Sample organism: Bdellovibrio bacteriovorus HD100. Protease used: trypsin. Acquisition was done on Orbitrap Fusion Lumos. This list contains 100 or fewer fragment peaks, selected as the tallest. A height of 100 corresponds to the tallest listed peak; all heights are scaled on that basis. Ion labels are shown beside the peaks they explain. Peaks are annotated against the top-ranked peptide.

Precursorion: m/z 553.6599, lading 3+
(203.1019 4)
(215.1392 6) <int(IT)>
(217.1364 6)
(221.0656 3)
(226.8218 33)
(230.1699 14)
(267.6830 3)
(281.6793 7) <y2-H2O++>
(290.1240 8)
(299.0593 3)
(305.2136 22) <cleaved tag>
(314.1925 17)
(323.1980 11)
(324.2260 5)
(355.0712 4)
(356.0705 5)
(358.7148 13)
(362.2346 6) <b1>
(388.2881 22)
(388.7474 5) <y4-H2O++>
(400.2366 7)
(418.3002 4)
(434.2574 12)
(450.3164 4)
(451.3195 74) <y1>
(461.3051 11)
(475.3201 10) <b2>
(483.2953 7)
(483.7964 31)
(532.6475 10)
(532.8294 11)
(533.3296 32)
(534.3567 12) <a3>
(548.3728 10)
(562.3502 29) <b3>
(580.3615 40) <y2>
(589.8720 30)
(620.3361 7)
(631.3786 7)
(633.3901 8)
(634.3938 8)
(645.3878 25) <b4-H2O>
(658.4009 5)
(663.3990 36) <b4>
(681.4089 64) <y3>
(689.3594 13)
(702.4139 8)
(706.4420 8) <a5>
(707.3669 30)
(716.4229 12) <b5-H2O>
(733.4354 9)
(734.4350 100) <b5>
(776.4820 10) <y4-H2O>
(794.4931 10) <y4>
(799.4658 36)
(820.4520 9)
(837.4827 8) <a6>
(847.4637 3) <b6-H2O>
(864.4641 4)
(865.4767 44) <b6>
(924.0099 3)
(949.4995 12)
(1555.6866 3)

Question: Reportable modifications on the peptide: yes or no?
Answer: Yes, it carries a TMTpro tag on the N-terminus and a TMTpro tag on K10.

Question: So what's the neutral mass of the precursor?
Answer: Take the m/z, subtract 1.00728, multiply what remains by 3, and you get 1657.958 Da.

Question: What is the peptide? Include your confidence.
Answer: (+304.21)-GLSTAMITEK(+304.21) 99%